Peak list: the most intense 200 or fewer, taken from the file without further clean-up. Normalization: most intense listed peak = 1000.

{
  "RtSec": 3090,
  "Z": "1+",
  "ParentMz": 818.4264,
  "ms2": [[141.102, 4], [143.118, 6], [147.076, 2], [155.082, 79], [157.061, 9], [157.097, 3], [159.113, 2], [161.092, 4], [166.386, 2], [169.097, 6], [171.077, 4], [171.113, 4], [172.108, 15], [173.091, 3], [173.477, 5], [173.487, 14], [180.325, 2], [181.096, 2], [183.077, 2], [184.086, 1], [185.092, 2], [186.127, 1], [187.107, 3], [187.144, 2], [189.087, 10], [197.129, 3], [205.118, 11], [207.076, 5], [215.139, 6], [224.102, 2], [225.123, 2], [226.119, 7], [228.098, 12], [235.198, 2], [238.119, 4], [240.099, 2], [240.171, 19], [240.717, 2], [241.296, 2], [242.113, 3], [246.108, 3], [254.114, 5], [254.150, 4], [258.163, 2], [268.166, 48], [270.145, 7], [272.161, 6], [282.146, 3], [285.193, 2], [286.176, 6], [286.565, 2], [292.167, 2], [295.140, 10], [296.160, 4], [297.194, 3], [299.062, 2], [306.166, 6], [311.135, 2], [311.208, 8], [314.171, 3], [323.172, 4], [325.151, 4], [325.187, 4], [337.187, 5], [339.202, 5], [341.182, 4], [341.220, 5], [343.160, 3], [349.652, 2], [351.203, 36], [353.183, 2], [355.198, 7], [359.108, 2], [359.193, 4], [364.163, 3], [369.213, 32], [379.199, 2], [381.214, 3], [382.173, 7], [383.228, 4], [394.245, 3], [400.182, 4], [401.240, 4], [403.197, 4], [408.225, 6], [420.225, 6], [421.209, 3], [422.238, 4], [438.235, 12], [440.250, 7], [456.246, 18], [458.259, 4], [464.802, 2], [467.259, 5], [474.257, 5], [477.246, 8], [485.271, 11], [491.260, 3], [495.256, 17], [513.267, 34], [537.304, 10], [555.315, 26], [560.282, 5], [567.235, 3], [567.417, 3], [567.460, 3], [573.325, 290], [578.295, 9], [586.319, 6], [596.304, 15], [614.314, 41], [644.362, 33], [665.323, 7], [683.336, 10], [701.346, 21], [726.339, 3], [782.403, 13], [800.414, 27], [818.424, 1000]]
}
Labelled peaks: 205.118 is y2 +SV; 306.166 is y3 +T; 573.325 is y6 +PGL; 644.362 is y7 +A; 246.108 is b3 +SSA; 343.160 is b4 +P; 400.182 is b5 +G; 513.267 is b6 +L; 614.314 is b7 +T; 701.346 is b8 +S; 187.107 is y2-H2O; 401.240 is y4-H2O; 458.259 is y5-H2O; 555.315 is y6-H2O; 325.151 is b4-H2O; 382.173 is b5-H2O; 495.256 is b6-H2O; 596.304 is b7-H2O; 683.336 is b8-H2O; 147.076 is a2; 485.271 is a6; 586.319 is a7; 800.414 is precursor-H2O; 818.424 is precursor; 141.102 is internal AP-CO; 143.118 is internal GL-CO; 155.082 is internal PG; 161.092 is internal TS-CO; 169.097 is internal AP; 171.077 is internal TS-H2O; 171.113 is internal GL; 187.144 is internal LT-CO; 189.087 is internal TS; 197.129 is internal LT-H2O; 215.139 is internal LT; 226.119 is internal APG; 254.150 is internal GLT-H2O; 268.166 is internal PGL; 272.161 is internal GLT; 339.202 is internal APGL; 359.193 is internal GLTS; 369.213 is internal PGLT; 456.246 is internal PGLTS
Proposed peptides:
- SSAPGLTSV (confident, 99%)
Modifications: none; Chemical formula: C34H59N9O14; Mass error: +1.2 ppm; Explained intensity: 83%; Bond coverage: 7 of 8; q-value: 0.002; Organism: Homo sapiens; Order taken from the database: none

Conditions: The biological material was derived from Homo sapiens. Protease treatment was omitted before the peptides were measured. Source instrument: Orbitrap Fusion.